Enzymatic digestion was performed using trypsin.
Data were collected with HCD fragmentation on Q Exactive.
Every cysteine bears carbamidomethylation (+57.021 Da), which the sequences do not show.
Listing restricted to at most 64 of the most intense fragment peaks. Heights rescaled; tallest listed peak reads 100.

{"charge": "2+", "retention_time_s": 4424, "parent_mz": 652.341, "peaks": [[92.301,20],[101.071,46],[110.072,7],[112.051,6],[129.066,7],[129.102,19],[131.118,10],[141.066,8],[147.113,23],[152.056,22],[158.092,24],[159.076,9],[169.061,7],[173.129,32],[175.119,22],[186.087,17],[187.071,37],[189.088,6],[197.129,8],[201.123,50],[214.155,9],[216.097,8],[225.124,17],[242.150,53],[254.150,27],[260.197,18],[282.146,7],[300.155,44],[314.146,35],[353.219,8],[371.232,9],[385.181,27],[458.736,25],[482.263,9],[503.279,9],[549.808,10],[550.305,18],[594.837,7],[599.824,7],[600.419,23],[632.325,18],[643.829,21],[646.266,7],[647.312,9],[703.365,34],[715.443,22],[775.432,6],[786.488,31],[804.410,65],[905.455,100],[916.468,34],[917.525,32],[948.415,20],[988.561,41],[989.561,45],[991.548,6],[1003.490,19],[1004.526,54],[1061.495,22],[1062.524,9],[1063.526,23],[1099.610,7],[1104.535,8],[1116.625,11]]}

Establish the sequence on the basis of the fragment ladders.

Precursor record: m/z 652.341 | charge 2+ | neutral mass 1302.667 Da.

From a start of water plus a proton (19.018), the y ions read from the C-terminal end:
y1 147.113: +128.095 = K
y2 260.197: +113.084 = L/I
y4 503.279: +243.082 = a mass that would fit D + Q, or E + N, or G + W
y5 632.325: +129.046 = E
y6 703.365: +71.040 = A
y7 804.410: +101.045 = T
y8 905.455: +101.045 = T
y9 1004.526: +99.071 = V
Last y -> MH+ (whole peptide): 299.15 = a mass that would fit L/I + W

b series (read from the N-terminus; start 1.007, a proton):
b? 187.071: +186.064 = a mass that would fit W, or A + D, or E + G
b? 300.155: +113.084 = L/I

Result: (186.064 Da)LVTTAE(243.082 Da)LK, incomplete where a mass is shown. Read L as L or I.

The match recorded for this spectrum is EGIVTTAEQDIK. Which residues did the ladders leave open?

EG weighs 186.064, for the gap of 186.064.
QD weighs 243.086, for the gap of 243.082.
Peptide mass: 1302.667 Da (calculated).

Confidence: high, 99%
Identified fragments: 147.113 y1+; 260.197 y2+; 503.279 y4+; 632.325 y5+; 703.365 y6+; 804.410 y7+; 905.455 y8+; 1004.526 y9+; 187.071 b2+; 300.155 b3+; 129.102 y1-H2O+; 1099.610 y10-H2O+; 550.305 y10-H2O++; 169.061 b2-H2O+; 282.146 b3-H2O+; 482.263 b5-H2O+; 159.076 a2+; 643.829 prec-NH3++; 371.232 internal GIVT; 101.071 immonium Q